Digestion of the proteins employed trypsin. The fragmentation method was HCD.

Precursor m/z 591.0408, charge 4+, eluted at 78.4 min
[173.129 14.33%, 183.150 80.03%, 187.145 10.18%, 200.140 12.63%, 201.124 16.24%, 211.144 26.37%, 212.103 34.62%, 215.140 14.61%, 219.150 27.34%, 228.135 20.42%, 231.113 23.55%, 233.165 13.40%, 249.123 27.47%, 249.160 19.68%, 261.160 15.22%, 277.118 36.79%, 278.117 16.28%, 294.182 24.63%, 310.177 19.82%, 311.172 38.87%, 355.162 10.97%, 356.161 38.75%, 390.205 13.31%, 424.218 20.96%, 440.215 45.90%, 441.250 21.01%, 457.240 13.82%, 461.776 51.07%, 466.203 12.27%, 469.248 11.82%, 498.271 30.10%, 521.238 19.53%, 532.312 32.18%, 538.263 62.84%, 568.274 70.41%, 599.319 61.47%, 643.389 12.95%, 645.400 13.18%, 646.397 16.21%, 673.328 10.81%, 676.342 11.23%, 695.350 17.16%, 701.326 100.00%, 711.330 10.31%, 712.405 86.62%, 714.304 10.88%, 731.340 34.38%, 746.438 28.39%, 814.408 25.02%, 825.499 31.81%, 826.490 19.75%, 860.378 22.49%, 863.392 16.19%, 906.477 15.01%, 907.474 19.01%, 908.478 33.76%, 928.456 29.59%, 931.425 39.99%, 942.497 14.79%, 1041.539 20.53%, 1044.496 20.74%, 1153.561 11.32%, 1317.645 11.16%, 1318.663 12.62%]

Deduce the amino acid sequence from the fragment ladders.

For precursor m/z 591.0408 and charge 4+: neutral mass 2360.134 Da.

The y ions, taken from the C-terminus, build up from water plus a proton (19.018):
y2 310.177: +291.159 = a gap that fits K + Y (order open)
y3 424.218: +114.041 = N
y4 538.263: +114.045 = N
y5 701.326: +163.063 = Y
y6 814.408: +113.082 = L/I
y7 928.456: +114.048 = N
y8 1041.539: +113.083 = L/I
y10 1317.645: +276.106 = a gap that fits E + F (order open)
MH+ - last y ion: 1043.50 = residues not identified by this step

Beginning at a proton (1.007), read the b ions from the N-terminus:
b2 212.103: +211.096 = a gap that fits N + P (order open)
b3 311.172: +99.069 = V
b4 440.215: +129.043 = E
b5 568.274: +128.059 = Q
b6 731.340: +163.066 = Y
b7 860.378: +129.038 = E
b8 931.425: +71.047 = A
b9 1044.496: +113.071 = L/I

These steps get as far as [211.096]VEQYEAL[276.106]LNLYNN[291.159], leaving the gaps open. Each L may be isoleucine.

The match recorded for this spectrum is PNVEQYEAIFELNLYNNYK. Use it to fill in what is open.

211.096 = PN (calculated 211.096)
276.106 = FE (calculated 276.111)
291.159 = YK (calculated 291.158)
The whole peptide comes to 2360.132 Da, against 2360.134 measured.

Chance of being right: 0.99
Assigned peaks: [(212.103, "b2"), (310.177, "y2"), (311.172, "b3"), (390.205, "internal-IFE"), (424.218, "y3"), (440.215, "b4"), (521.238, "y4-NH3"), (538.263, "y4"), (568.274, "b5"), (701.326, "y5"), (714.304, "b6-NH3"), (731.340, "b6"), (814.408, "y6"), (860.378, "b7"), (928.456, "y7"), (931.425, "b8"), (1041.539, "y8"), (1044.496, "b9"), (1153.561, "y9-NH3"), (1317.645, "y10")]